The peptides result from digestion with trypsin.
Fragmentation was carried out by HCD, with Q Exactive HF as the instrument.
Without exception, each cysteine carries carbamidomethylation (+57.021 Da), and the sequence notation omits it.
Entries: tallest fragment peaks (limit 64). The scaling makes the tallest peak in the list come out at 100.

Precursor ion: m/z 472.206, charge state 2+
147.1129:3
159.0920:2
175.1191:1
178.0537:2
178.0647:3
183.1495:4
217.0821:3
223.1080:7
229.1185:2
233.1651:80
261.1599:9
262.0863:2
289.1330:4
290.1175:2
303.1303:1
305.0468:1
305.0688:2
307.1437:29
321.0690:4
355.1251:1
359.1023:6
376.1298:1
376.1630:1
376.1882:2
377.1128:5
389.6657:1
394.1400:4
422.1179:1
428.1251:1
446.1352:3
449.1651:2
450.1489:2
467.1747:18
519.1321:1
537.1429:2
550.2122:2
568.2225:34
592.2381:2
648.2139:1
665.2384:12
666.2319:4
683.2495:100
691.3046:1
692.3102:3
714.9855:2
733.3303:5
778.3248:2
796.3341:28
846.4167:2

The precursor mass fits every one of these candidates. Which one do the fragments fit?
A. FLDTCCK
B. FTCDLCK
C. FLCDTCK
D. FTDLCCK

Best fit: A
Count of matched b and y ions: 8 for A, 3 for B, 5 for C and 4 for D.

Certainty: 0.99
Peak identities: y1 = 147.1129; y2 = 307.1437; y3 = 467.1747; y4 = 568.2225; y5 = 683.2495; y6 = 796.3341; b2 = 261.1599; b3 = 376.1882; y2-H2O = 289.1330; y2-NH3 = 290.1175; y3-H2O = 449.1651; y3-NH3 = 450.1489; y4-H2O = 550.2122; y5-H2O = 665.2384; y6-H2O = 778.3248; y6-H2O 2+ = 389.6657; a2 = 233.1651; DT internal = 217.0821; LD internal = 229.1185; TC internal = 262.0863; CC internal = 321.0690; DTC-H2O internal = 359.1023; DTC internal = 377.1128; TCC internal = 422.1179; DTCC internal = 537.1429